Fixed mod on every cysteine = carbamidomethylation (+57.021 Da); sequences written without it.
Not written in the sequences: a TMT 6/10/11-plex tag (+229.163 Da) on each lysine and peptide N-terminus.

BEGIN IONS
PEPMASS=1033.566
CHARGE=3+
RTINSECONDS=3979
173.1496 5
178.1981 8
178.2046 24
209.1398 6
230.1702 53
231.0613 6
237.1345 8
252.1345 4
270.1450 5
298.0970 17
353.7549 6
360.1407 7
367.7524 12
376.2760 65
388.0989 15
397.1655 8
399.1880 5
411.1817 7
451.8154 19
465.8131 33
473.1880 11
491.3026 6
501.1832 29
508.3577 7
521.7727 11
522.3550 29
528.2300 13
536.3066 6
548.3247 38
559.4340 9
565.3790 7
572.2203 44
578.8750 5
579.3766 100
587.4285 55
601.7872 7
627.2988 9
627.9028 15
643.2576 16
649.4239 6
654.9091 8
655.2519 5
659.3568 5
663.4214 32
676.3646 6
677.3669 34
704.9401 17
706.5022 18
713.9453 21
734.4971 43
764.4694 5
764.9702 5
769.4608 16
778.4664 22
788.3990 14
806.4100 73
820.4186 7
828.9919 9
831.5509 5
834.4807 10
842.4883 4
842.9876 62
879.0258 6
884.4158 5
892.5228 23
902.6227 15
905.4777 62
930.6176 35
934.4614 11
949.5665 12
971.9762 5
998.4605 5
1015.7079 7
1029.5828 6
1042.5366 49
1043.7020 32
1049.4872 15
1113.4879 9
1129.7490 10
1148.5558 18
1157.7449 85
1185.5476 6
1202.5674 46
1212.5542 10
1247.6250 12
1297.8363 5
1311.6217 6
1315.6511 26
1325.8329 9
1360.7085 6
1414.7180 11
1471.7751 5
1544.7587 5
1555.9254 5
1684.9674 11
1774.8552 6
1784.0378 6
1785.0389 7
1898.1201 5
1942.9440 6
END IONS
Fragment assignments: int(HV-CO) (209.1398); whole tag (230.1702); int(HV) (237.1345); int(PAT-H2O) (252.1345); int(PAT) (270.1450); int(CH) (298.0970); int(TEE) (360.1407); b2²⁺ (367.7524); y1 (376.2760); int(CHV) (397.1655); int(PATE) (399.1880); int(ICH) (411.1817); b4²⁺ (465.8131); y2 (491.3026); y7²⁺ (521.7727); b5²⁺ (522.3550); int(PATEE) (528.2300); y3 (548.3247); a1 (559.4340); b6²⁺ (579.3766); b1 (587.4285); y8²⁺ (601.7872); int(PATEEV) (627.2988); b7²⁺ (627.9028); b8-NH3²⁺ (654.9091); y4-H2O (659.3568); b8²⁺ (663.4214); y4 (677.3669); b9-H2O²⁺ (704.9401); a2 (706.5022); b9²⁺ (713.9453); b2 (734.4971); b10-H2O²⁺ (769.4608); b10²⁺ (778.4664); y5-H2O (788.3990); y5 (806.4100); b3 (831.5509); b11-NH3²⁺ (834.4807); b11²⁺ (842.9876); b12²⁺ (892.5228); a4 (902.6227); y6 (905.4777); b4 (930.6176); a5 (1015.7079); y7 (1042.5366); b5 (1043.7020); a6 (1129.7490); b6 (1157.7449); y8-NH3 (1185.5476); y8 (1202.5674); y20-H2O²⁺ (1247.6250); a8 (1297.8363); y9 (1315.6511); b8 (1325.8329); y10 (1414.7180); b10 (1555.9254); b11 (1684.9674); b12 (1784.0378); b12+i (1785.0389)
Proposed sequence: KFPVLNPATEEVICHVEEGDK
Reliability: 99%
Runners-up: -
PTMs: only the fixed ones; Molecular formula: C130[13C]12H227N30[15N]3O41S; Calculated mass: 3097.6727 Da; Intensity explained: 77%; Observed mass: 3097.676 Da

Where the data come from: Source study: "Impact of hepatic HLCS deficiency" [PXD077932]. Species: Mus musculus. The sample: run type: fraction series; material: liver; genotype: Hlcs floxed; time: 24 h fasted; tmt mix: eGFP-injected control and iCre-injected Hlcs liver knockout; fraction: 8. The enzyme used for digestion was trypsin. Instrument: Orbitrap Fusion Lumos, HCD.